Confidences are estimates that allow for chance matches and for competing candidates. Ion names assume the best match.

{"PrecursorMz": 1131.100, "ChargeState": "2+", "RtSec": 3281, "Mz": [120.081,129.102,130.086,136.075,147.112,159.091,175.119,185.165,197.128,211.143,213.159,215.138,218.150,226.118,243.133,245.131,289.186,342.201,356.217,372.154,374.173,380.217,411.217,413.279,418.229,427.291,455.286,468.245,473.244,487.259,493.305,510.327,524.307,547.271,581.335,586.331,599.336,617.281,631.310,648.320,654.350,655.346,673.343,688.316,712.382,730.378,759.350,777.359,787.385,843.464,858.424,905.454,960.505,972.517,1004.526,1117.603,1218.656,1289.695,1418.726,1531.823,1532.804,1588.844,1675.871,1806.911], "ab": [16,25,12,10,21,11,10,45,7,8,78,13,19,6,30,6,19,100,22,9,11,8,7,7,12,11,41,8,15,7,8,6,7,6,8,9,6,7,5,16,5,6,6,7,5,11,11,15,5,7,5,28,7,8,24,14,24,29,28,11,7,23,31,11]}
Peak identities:
* 147.11 = y1 +K
* 218.15 = y2 +A
* 289.19 = y3 +A
* 418.23 = y4 +E
* 547.27 = y5 +E
* 648.32 = y6 +T
* 777.36 = y7 +E
* 905.45 = y8 +K
* 1004.53 = y9 +V
* 1117.60 = y10 +I
* 1218.66 = y11 +T
* 1289.70 = y12 +A
* 1418.73 = y13 +E
* 1531.82 = y14 +L
* 1588.84 = y15 +G
* 1675.87 = y16 +S
* 1806.91 = y17 +M
* 960.51 = y18^2+ +L
* 213.16 = b2 +VL
* 342.20 = b3 +E
* 455.29 = b4 +L
* 586.33 = b5 +M
* 730.38 = b7 +SG
* 843.46 = b8 +L
* 129.10 = y1-18
* 130.09 = y1-17
* 759.35 = y7-18
* 655.35 = b6-18
* 185.17 = a2
* 427.29 = a4
* 197.13 = int. TI-18
* 215.14 = int. TI
* 243.13 = int. LE
* 245.13 = int. LM
* 356.22 = int. LEL
* 374.17 = int. ELM
* 487.26 = int. LELM
Matches:
#1 VLELMSGLEATIVKETEEAAK, probability 99%
PTMs: none | Monoisotopic mass: 2260.1872 Da | Share of listed intensity explained: 79% | Cleavages seen: 19 of 20 | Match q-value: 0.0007 | From protein: Uncharacterized protein (PCOR1329_LOCUS38386, A0ABN9TEM3) | Protein positions: 1-21 | Measured neutral mass: 2260.185 Da | Order taken from the database: V1-L2

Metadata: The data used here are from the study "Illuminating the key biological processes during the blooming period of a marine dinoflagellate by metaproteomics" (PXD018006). Species sampled: Prorocentrum donghaiense. Sample details: material: cells (field phytoplankton); setting: coastal sea, dinoflagellate bloom area; extract: tryptic peptides, high-pH reversed-phase fraction. Digestion was done with trypsin. Fragmentation by HCD; spectra measured on Q Exactive HF.